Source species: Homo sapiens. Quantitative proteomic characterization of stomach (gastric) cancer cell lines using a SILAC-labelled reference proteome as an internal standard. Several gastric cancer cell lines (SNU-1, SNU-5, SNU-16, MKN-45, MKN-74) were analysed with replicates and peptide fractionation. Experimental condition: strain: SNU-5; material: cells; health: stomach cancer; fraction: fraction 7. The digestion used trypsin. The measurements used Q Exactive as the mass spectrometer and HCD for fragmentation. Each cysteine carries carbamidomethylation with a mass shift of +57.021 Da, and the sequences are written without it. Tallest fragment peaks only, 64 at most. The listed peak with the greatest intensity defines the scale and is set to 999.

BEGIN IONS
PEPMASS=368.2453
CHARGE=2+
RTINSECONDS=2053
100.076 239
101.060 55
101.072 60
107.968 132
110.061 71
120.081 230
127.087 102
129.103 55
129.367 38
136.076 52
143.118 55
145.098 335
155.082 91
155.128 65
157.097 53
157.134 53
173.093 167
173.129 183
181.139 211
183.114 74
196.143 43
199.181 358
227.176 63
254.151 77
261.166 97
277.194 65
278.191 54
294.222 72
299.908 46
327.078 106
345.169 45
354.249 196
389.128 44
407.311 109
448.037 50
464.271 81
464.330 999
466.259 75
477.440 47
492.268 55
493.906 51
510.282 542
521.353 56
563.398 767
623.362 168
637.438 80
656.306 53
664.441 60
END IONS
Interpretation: ATVGLIR[Label:13C(6)]
Reliability: 99%
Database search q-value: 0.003 | Organism: Homo sapiens | Residues whose order the peaks leave open: none
What each peak is: 129.103 (int VG-CO) | 145.098 (a2) | 155.082 (b2-H2O) | 157.097 (int VG) | 173.093 (b2) | 181.139 (y1) | 199.181 (int LI-CO) | 227.176 (int LI) | 254.151 (b3-H2O) | 277.194 (y2-NH3) | 294.222 (y2) | 407.311 (y3) | 464.330 (y4) | 563.398 (y5) | 664.441 (y6)